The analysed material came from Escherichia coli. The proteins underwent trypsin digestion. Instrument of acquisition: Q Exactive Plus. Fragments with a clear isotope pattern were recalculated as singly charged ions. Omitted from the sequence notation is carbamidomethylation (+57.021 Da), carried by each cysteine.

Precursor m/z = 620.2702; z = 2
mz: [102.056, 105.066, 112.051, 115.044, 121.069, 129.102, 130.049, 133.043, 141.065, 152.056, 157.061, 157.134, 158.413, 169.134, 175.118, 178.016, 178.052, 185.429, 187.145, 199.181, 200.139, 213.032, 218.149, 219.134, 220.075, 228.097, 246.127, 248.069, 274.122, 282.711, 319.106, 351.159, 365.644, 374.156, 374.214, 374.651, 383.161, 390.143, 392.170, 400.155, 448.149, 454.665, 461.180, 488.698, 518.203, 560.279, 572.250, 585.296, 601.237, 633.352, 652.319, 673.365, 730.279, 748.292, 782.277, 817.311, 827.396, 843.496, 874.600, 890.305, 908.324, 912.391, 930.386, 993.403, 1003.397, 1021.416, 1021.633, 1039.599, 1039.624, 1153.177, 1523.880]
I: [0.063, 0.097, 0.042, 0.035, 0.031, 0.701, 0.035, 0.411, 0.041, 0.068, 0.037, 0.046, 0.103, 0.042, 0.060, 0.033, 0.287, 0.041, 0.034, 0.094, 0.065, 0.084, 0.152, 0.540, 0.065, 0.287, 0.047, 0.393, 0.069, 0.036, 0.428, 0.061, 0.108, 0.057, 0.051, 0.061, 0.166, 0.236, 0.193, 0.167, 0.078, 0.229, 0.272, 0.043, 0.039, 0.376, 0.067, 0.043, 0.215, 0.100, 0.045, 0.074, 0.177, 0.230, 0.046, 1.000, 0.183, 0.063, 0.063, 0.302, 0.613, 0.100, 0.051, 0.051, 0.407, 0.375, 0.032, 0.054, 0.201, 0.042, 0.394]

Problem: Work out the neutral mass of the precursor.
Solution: 1238.526 Da, which is the difference m/z − 1.00728 multiplied by 2.

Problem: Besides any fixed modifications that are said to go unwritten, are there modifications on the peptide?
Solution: None to report.

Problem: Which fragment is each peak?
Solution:
b9 908.324
y2 219.134
b3 319.106
Imm-C(cam) 133.043
b10-H2O 1003.397
b2 248.069
b10 1021.416
b9-H2O 890.305
b5 461.180
b4 390.143
b8 748.292
b7-H2O 601.237
b8-H2O 730.279
int. GTEC 448.149
a2 220.075
Imm-E 102.056
b6 518.203

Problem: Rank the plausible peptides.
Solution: SCAAAGTECLIS
Confidence: 99%
Runners-up: n/a